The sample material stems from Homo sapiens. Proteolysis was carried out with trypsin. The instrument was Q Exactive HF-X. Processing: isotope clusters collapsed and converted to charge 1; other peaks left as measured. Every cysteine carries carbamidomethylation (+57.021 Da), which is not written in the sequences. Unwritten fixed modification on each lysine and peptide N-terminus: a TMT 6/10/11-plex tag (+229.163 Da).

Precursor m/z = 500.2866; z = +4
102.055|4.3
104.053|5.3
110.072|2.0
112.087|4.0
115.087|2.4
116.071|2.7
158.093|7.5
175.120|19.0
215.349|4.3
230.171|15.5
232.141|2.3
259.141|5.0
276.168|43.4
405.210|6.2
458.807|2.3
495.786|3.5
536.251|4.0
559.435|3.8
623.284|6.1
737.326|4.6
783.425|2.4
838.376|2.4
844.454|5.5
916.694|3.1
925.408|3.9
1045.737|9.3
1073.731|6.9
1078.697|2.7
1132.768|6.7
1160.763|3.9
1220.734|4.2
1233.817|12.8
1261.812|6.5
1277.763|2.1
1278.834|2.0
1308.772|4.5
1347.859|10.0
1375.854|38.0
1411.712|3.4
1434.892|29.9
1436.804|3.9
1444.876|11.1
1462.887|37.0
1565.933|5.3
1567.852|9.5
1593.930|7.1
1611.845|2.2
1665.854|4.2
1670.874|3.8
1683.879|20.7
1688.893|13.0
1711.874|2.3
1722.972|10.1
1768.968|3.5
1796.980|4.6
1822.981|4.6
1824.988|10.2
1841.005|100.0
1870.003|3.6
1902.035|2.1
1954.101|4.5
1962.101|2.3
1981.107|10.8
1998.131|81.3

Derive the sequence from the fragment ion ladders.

The uncharged mass of the precursor at m/z 500.2866 (4+) is 1997.117 Da.

Here is the y series, read from the C-terminus and starting from water plus a proton (19.018):
y1 175.120: +156.102 = R
y2 276.168: +101.048 = T
y3 405.210: +129.042 = E
y4 536.251: +131.041 = M
y5 623.284: +87.033 = S
y6 737.326: +114.042 = N
y7 838.376: +101.050 = T
y8 925.408: +87.032 = S
y10 1411.712: +486.304 = a gap (could be E + K(+229.16), in either order)
The whole peptide (MH+) lies 586.41 above the last y ion, matching K(+229.16) with the terminal +229.16

b series | from N-terminus | start H+ (1.007):
b ion 1073.731: +1072.724 = residues not identified by this step
b ion 1160.763: +87.032 = S
b ion 1261.812: +101.049 = T
b ion 1375.854: +114.042 = N
b ion 1462.887: +87.033 = S
b ion 1593.930: +131.043 = M
b ion 1722.972: +129.042 = E
From the last b ion up to MH+ less water: 257.14 = a gap (could be R + T, in either order)

Reading, N- to C-terminus: K(486.304 Da)STNSMETR (unresolved stretches are given as masses).

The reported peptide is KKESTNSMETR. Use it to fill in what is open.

Gap 486.304 -> K[+229.1629]E (486.300)
Its calculated mass is 1997.118 Da, and the precursor gives 1997.117.

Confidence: firm
Assigned peaks:
  175.120 y1
  276.168 y2
  405.210 y3
  536.251 y4
  623.284 y5
  737.326 y6
  838.376 y7
  925.408 y8
  1411.712 y10
  1073.731 b3
  1160.763 b4
  1261.812 b5
  1375.854 b6
  1462.887 b7
  1593.930 b8
  1722.972 b9
  158.093 y1-NH3
  259.141 y2-NH3
  1444.876 b7-H2O
  559.435 a1
  916.694 a2
  1045.737 a3
  1132.768 a4
  1233.817 a5
  1347.859 a6
  1434.892 a7
  1565.933 a8
  495.786 parent-H2O++++
  1998.131 parent
  102.055 imm(E)
  104.053 imm(M)
  112.087 imm(R-NH3)
  230.171 intact tag